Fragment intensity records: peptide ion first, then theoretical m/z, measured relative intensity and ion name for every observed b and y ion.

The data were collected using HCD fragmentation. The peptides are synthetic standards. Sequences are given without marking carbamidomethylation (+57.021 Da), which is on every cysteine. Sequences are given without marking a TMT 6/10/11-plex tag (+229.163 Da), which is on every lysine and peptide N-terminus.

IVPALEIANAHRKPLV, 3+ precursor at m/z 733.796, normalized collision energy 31
pico 328.223 intens. 6 = y3 | pico 343.254 intens. 60 = b1 | pico 421.295 intens. 3 = y5 2+ | pico 442.323 intens. 70 = b2 | pico 489.824 intens. 7 = y6 2+ | pico 525.343 intens. 5 = y7 2+ | pico 582.364 intens. 4 = y8 2+ | pico 610.413 intens. 7 = b4 |
pico 617.883 intens. 5 = y9 2+ | pico 674.425 intens. 41 = y10 2+ | pico 685.481 intens. 14 = y4 | pico 723.497 intens. 8 = b5 | pico 738.946 intens. 5 = y11 2+ | pico 757.954 intens. 12 = b12 2+ | pico 831.007 intens. 3 = y13 2+ | pico 841.582 intens. 3 = y5 |
pico 852.539 intens. 20 = b6 | pico 879.533 intens. 100 = y14 2+ | pico 929.067 intens. 44 = y15 2+ | pico 1036.660 intens. 3 = b8 | pico 1163.721 intens. 4 = y8 | pico 1234.758 intens. 4 = y9

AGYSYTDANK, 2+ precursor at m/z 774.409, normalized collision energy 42
pico 301.207 intens. 73 = b1 | pico 358.229 intens. 78 = b2 | pico 376.276 intens. 69 = y1 | pico 490.319 intens. 41 = y2 | pico 521.292 intens. 62 = b3 | pico 561.356 intens. 100 = y3 | pico 608.324 intens. 62 = b4 | pico 676.383 intens. 23 = y4 |
pico 771.387 intens. 20 = b5 | pico 777.430 intens. 26 = y5 | pico 872.435 intens. 19 = b6 | pico 940.494 intens. 10 = y6 | pico 987.462 intens. 83 = b7 | pico 1027.526 intens. 14 = y7 | pico 1058.499 intens. 13 = b8 | pico 1247.611 intens. 10 = y9

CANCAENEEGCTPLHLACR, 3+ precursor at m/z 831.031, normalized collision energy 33
pico 175.119 intens. 10 = y1 | pico 328.668 intens. 20 = y5 2+ | pico 335.150 intens. 13 = y2 | pico 406.187 intens. 38 = y3 | pico 433.737 intens. 38 = y7 2+ | pico 519.271 intens. 35 = y4 | pico 564.276 intens. 7 = y9 2+ | pico 575.281 intens. 15 = b3 |
pico 592.787 intens. 10 = y10 2+ | pico 656.330 intens. 31 = y5 | pico 657.308 intens. 11 = y11 2+ | pico 735.312 intens. 27 = b4 | pico 769.414 intens. 7 = y6 | pico 778.851 intens. 13 = y13 2+ | pico 806.349 intens. 37 = b5 | pico 866.466 intens. 100 = y7 |
pico 935.391 intens. 51 = b6 | pico 967.514 intens. 20 = y8 | pico 986.911 intens. 11 = b15 2+ | pico 1049.434 intens. 18 = b7 | pico 1127.545 intens. 9 = y9 | pico 1178.477 intens. 9 = b8 | pico 1184.566 intens. 29 = y10 | pico 1307.519 intens. 11 = b9 |
pico 1313.609 intens. 19 = y11 | pico 1364.541 intens. 8 = b10

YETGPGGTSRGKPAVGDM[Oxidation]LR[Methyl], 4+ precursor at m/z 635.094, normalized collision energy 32
pico 189.135 intens. 20 = y1 | pico 302.219 intens. 3 = y2 | pico 393.234 intens. 30 = b1 | pico 444.734 intens. 5 = y8 2+ | pico 449.254 intens. 28 = y3 | pico 515.963 intens. 2 = y12 3+ | pico 522.276 intens. 64 = b2 | pico 550.639 intens. 11 = b12 3+ |
pico 582.990 intens. 2 = b13 3+ | pico 606.669 intens. 10 = b14 3+ | pico 618.315 intens. 47 = b10 2+ | pico 621.302 intens. 4 = y5 | pico 623.324 intens. 29 = b3 | pico 639.018 intens. 11 = y17 3+ | pico 639.691 intens. 32 = b15 3+ | pico 651.874 intens. 47 = y10 2+ |
pico 658.698 intens. 5 = b16 3+ | pico 672.700 intens. 74 = y18 3+ | pico 680.345 intens. 100 = b4 | pico 697.041 intens. 100 = b17 3+ | pico 715.714 intens. 9 = y19 3+ | pico 720.371 intens. 2 = y6 | pico 746.053 intens. 13 = b18 3+ | pico 783.747 intens. 22 = b19 3+ |
pico 823.964 intens. 20 = y13 2+ | pico 834.419 intens. 16 = b6 | pico 880.986 intens. 10 = y15 2+ | pico 888.461 intens. 5 = y8 | pico 958.023 intens. 9 = y17 2+